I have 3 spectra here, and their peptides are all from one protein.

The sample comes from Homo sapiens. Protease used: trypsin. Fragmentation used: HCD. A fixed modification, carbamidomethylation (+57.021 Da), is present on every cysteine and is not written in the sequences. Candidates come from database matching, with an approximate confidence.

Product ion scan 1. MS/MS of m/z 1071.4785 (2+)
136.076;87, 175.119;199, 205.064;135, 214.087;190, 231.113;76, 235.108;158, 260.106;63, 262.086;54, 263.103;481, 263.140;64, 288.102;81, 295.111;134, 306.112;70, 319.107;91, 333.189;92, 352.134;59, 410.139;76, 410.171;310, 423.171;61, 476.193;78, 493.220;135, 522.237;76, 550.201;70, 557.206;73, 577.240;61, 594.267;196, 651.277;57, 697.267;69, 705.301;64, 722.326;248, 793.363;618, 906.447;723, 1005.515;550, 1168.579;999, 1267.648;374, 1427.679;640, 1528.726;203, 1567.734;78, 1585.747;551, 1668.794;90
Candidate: FDFM[Oxidation]GTCVYVLAQTCGTR 0.99
Peak assignments: 175.119 y1, 333.189 y3, 493.220 y4, 594.267 y5, 722.326 y6, 793.363 y7, 906.447 y8, 1005.515 y9, 1168.579 y10, 1267.648 y11, 1427.679 y12, 1528.726 y13, 1585.747 y14, 263.103 b2, 410.171 b3, 557.206 b4, 476.193 y4-NH3, 577.240 y5-NH3, 705.301 y6-NH3, 1567.734 y14-H2O, 1668.794 y15-CH4SO, 651.277 b6-CH4SO, 697.267 b6-H2O, 235.108 a2, 205.064 int(M[Oxidation]G), 260.106 int(CV), 262.086 int(TC), 263.140 int(VY), 288.102 int(M[Oxidation]GT-H2O), 295.111 int(FM[Oxidation]), 306.112 int(M[Oxidation]GT), 319.107 int(GTC), 352.134 int(FM[Oxidation]G), 410.139 int(DFM[Oxidation]), 423.171 int(CVY), 522.237 int(CVYV), 136.076 Imm-Y

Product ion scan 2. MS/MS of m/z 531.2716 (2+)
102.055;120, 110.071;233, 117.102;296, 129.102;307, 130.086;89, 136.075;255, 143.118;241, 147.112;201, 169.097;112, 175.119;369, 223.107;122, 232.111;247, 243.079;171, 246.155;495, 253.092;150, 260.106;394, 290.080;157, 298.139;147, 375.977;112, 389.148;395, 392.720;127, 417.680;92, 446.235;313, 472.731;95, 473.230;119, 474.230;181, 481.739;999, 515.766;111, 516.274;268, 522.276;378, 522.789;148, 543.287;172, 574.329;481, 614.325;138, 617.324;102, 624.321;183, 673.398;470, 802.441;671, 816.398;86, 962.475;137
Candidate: VCEVKAEAR 0.99
Peak assignments: 175.119 y1, 246.155 y2, 446.235 y4, 574.329 y5, 673.398 y6, 802.441 y7, 962.475 y8, 481.739 y8^2, 260.106 b2, 389.148 b3, 816.398 b7, 392.720 y7-H2O^2, 472.731 y8-H2O^2, 473.230 y8-NH3^2, 232.111 a2, 290.080 int(CE), 102.055 Imm-E

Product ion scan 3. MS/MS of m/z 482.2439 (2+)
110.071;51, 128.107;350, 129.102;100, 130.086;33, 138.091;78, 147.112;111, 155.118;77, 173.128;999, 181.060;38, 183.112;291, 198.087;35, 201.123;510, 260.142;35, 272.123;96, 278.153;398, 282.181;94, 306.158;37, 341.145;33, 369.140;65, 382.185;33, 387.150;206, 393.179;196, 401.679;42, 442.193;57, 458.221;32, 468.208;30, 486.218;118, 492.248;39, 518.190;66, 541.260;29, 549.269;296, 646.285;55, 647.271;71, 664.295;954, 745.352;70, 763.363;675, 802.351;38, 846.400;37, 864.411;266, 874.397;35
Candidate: VTVN[Deamidated]GVDMK 0.99
Peak assignments: 147.112 y1, 278.153 y2, 393.179 y3, 492.248 y4, 549.269 y5, 664.295 y6, 763.363 y7, 382.185 y7^2, 864.411 y8, 201.123 b2, 129.102 y1-H2O, 130.086 y1-NH3, 260.142 y2-H2O, 646.285 y6-H2O, 647.271 y6-NH3, 745.352 y7-H2O, 846.400 y8-H2O, 183.112 b2-H2O, 282.181 b3-H2O, 173.128 a2, 272.123 int(VN[Deamidated]G), 387.150 int(N[Deamidated]GVD)

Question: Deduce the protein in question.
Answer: IgGFc-binding protein (FCGBP, Q9Y6R7).